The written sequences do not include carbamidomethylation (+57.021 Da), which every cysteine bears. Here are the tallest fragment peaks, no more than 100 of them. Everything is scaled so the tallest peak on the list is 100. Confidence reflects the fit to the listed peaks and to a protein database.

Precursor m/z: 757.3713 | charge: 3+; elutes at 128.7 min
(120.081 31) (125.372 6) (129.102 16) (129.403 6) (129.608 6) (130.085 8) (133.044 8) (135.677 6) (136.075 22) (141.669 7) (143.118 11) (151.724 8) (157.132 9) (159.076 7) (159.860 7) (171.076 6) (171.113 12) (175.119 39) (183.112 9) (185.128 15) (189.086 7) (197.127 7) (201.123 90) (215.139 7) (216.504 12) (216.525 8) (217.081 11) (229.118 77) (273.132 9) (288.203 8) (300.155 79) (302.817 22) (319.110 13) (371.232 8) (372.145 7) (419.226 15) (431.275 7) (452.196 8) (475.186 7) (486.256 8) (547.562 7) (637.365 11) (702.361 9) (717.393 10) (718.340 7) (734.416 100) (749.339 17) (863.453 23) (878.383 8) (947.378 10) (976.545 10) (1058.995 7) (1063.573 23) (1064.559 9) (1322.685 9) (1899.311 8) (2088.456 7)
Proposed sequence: DLAVSSGSACTSASLEPSYVLR
Certainty: 99%
Elemental formula: C95H156N26O36S | Monoisotopic mass: 2269.0896 Da | Matched intensity: 63% | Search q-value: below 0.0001 | Protein match: Cysteine desulfurase IscS (iscS, B4EZU8) | Residues: 319-340 | Protein's organism: Proteus mirabilis | Observed mass: 2269.092 Da | Stretches of unproven order: D1-L2, V4-S5, S6-C10, T11-A13, S18-V20
Fragment matches: imm(C(cam)) 133.044 | imm(Y) 136.075 | int AV-CO 143.118 | int LA-CO 157.132 | int SA 159.076 | int TS-H2O 171.076 | int AV 171.113 | y1 175.119 | int LA 185.128 | int TS 189.086 | a2 201.123 | b2 229.118 | y2 288.203 | b3 300.155 | b5 486.256 | y5 637.365 | y6-NH3 717.393 | y6 734.416 | y7 863.453 | y8 976.545 | y9 1063.573 | y12 1322.685

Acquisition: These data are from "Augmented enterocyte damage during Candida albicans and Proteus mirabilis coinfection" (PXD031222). The study covers Candida albicans and Proteus mirabilis HI4320. Sample conditions: strain: HI4320; medium: KBM cell culture medium; treatment: none (unconditioned medium); time: 5 h. Digestion of the proteins employed trypsin. Mass spectrometer used: Q Exactive HF.